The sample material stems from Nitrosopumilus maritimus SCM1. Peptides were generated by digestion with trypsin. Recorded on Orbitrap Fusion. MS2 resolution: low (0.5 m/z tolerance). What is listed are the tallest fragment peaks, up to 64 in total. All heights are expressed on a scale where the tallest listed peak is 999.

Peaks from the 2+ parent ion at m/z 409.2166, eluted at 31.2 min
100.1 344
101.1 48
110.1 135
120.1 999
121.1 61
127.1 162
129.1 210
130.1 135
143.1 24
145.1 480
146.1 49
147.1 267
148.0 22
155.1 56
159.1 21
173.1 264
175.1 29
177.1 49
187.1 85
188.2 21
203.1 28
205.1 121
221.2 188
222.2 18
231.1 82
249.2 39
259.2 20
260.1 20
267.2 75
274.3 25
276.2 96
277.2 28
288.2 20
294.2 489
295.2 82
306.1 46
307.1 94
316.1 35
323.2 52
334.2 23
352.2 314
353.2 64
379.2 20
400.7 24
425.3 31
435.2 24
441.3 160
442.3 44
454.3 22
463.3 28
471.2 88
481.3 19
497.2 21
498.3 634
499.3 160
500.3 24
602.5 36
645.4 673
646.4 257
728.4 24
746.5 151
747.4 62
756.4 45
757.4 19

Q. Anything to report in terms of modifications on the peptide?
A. No.

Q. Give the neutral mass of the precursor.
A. Using (m/z − 1.00728) × 2, the mass is 816.419 Da.

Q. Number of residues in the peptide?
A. It contains 7 residues.

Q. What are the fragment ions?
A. 147.1 y1 +K, 294.2 y2 +F, 441.3 y3 +F, 498.3 y4 +G, 645.4 y5 +F, 323.2 y5^2+, 746.5 y6 +T, 173.1 b2 +AT, 129.1 y1-18, 276.2 y2-18, 481.3 y4-17, 728.4 y6-18, 155.1 b2-18, 145.1 a2, 120.1 F immonium, 442.3 y3 isotope, 499.3 y4 isotope, 646.4 y5 isotope, 747.4 y6 isotope

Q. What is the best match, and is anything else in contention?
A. ATFGFFK, 99%